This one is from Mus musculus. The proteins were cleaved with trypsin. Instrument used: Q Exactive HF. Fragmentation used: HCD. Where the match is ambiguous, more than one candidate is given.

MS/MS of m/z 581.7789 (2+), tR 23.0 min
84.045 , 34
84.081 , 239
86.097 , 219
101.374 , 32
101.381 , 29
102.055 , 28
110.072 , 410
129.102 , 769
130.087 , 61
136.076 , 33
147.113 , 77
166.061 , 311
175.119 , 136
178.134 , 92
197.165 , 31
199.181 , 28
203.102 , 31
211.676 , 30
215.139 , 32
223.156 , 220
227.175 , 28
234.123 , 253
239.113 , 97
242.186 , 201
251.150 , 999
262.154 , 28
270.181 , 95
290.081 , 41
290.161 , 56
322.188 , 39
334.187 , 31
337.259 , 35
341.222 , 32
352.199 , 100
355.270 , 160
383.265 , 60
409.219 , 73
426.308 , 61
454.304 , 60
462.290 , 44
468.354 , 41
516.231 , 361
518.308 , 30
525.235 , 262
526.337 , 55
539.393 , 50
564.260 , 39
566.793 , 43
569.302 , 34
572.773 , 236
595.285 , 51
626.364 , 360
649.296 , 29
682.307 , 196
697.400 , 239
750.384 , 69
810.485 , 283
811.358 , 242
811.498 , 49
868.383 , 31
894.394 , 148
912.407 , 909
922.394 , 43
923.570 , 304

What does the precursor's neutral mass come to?
First m/z − 1.00728, then × 2: 1161.543 Da.

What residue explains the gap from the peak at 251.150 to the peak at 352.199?
The observed gap, 101.049, agrees with the residue mass of threonine (T), 101.048.

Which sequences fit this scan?
LHTESGEFSR [high, 99%]

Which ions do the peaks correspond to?
- 84.045: imm E-H2O
- 86.097: imm L/I
- 102.055: imm E
- 110.072: imm H
- 175.119: y1
- 223.156: a2
- 239.113: internal-HT
- 251.150: b2
- 262.154: y2
- 334.187: b3-H2O
- 352.199: b3
- 409.219: y3
- 516.231: y9-H2O++
- 525.235: y9++
- 572.773: precursor-H2O++
- 595.285: y5
- 811.358: y7
- 894.394: y8-H2O
- 912.407: y8

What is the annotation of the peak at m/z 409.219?
m/z 409.219 is y3: the last 3 residues (FSR), charge 1+.